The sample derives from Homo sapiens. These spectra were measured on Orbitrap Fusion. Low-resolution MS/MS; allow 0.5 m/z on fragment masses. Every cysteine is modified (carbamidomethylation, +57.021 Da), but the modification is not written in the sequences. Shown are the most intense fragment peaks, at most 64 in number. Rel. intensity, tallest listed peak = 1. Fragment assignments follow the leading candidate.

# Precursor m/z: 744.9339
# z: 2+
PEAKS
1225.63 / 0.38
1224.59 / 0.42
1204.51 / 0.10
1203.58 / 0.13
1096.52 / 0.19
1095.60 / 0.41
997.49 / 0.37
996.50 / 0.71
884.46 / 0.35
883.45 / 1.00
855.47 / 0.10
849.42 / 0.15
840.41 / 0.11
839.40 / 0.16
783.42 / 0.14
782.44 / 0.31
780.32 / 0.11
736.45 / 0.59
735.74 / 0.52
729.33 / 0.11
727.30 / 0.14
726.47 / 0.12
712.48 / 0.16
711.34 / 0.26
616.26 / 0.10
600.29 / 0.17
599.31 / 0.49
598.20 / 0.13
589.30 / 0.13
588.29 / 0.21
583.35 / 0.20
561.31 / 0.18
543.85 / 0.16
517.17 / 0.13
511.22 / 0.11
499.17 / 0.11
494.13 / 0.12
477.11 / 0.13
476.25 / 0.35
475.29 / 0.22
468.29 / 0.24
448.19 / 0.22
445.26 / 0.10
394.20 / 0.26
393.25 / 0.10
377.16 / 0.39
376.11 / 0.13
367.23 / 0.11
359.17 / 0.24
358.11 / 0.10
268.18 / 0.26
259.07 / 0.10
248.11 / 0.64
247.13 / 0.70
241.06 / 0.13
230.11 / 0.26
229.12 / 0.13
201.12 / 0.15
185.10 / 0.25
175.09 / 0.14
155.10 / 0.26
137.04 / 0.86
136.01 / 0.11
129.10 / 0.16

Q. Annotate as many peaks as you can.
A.
| m/z | ion |
|---|---|
| 155.10 | y(1) +K[+8.0142] |
| 268.18 | y(2) +I |
| 367.23 | y(3) +V |
| 468.29 | y(4) +T |
| 583.35 | y(5) +D |
| 711.34 | y(6) +Q |
| 782.44 | y(7) +A |
| 883.45 | y(8) +T |
| 996.50 | y(9) +I |
| 1095.60 | y(10) +V |
| 1224.59 | y(11) +E |
| 394.20 | b(3) +QK[+8.0142]E |
| 511.22 | b(9)^2+ |
| 137.04 | y(1)-18 |
| 247.13 | b(2)-18 |
| 376.11 | b(3)-18 |
| 377.16 | b(3)-17 |
| 475.29 | b(4)-18 |
| 476.25 | b(4)-17 |
| 588.29 | b(5)-18 |
| 1203.58 | b(11)-18 |
| 735.74 | prec-18^2+ |
| 477.11 | b(4)-17 isotope |
| 783.42 | y(7) isotope |
| 884.46 | y(8) isotope |
| 997.49 | y(9) isotope |
| 1096.52 | y(10) isotope |
| 1204.51 | b(11)-18 isotope |
| 1225.63 | y(11) isotope |

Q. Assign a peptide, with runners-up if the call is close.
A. QK[+8.0142]EVITAQDTVIK[+8.0142]
Estimated probability: 99%

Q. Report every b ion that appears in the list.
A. b3 and b9.

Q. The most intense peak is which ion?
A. Ion: y(8). m/z: 883.45. Corresponds to the last 8 residues (TAQDTVIK), charge 1+.

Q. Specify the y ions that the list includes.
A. y1, y2, y3, y4, y5, y6, y7, y8, y9, y10 and y11.